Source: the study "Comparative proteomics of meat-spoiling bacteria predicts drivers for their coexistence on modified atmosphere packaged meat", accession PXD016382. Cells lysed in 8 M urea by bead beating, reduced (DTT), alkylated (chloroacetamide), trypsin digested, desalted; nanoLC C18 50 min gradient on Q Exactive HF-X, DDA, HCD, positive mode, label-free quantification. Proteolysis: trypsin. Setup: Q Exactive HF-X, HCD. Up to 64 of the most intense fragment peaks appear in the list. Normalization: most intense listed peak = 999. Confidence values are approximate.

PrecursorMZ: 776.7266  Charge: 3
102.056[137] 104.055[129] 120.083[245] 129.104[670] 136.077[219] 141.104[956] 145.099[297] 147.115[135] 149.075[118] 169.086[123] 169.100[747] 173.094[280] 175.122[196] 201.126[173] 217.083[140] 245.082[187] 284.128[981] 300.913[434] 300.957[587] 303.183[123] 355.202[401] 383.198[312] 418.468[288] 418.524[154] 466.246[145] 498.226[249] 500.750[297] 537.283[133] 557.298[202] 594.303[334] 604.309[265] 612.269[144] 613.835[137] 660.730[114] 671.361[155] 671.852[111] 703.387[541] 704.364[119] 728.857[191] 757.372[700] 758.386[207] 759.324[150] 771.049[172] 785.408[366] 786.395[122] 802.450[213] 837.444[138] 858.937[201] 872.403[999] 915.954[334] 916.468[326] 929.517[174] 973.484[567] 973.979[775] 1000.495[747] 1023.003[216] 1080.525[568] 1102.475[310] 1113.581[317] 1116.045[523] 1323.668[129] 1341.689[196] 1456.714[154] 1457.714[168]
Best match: PADVDNFLDDIIKDYGAYAGR
Match confidence: 90%
Modifications: none; Theoretical neutral mass: 2327.1070 Da; Share of listed intensity explained: 70%; Cleavages seen: 19 of 20; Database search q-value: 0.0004; Observed mass: 2327.158 Da; Termini: one end was not made by the enzyme; Order taken from the database: A19-G20
Peak annotations: 175.122 y1; 303.183 y3; 466.246 y4; 537.283 y5; 594.303 y6; 757.372 y7; 1000.495 y9; 500.750 y9(2+); 1113.581 y10; 557.298 y10(2+); 613.835 y11(2+); 1341.689 y12; 671.361 y12(2+); 728.857 y13(2+); 785.408 y14(2+); 858.937 y15(2+); 915.954 y16(2+); 973.484 y17(2+); 1023.003 y18(2+); 1080.525 y19(2+); 1116.045 y20(2+); 169.100 b2; 284.128 b3; 383.198 b4; 498.226 b5; 612.269 b6; 759.324 b7; 872.403 b8; 1102.475 b10; 1456.714 b13; 786.395 b14(2+); 1323.668 y12-H2O; 141.104 a2; 355.202 a4; 771.049 parent-NH3(3+); 120.083 immonium F; 136.077 immonium Y; 973.979 y17(2+) iso1; 1457.714 b13 iso1